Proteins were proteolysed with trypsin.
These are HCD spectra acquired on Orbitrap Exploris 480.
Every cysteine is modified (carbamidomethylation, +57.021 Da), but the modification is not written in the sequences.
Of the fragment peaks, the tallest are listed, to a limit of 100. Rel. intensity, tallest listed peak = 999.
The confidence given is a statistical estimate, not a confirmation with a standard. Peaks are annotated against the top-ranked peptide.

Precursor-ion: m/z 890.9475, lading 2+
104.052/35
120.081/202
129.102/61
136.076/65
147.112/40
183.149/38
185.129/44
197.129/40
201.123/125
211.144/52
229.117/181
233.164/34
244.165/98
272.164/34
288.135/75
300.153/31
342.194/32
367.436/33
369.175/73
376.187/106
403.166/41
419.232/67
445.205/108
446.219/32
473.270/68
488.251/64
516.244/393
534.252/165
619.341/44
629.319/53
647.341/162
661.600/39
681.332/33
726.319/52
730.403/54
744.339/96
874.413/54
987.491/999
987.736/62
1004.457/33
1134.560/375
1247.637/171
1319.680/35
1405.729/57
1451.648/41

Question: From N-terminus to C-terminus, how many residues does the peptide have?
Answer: Residue count: 17.

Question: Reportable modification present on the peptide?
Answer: No.

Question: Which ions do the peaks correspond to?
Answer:
m/z 987.491: y10
m/z 516.244: b5-H2O
m/z 1134.560: y11
m/z 120.081: F immonium
m/z 229.117: b2
m/z 1247.637: y12
m/z 534.252: b5
m/z 647.341: b6
m/z 201.123: a2
m/z 445.205: b4-H2O
m/z 376.187: b3
m/z 244.165: y2
m/z 473.270: y5
m/z 129.102: y1-H2O
m/z 1405.729: y14
m/z 730.403: y8
m/z 629.319: b6-H2O
m/z 185.129: int(AL)
m/z 619.341: a6
m/z 147.112: y1

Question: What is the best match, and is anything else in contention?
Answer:
  DIFSALFPCGSITGAPK: near certain, 99%

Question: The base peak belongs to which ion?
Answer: That's y10 at m/z 987.491, in other words the last 10 residues (PCGSITGAPK), charge 1+.

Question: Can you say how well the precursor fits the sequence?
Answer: Calculated m/z: 890.9506; error: -3.4 ppm.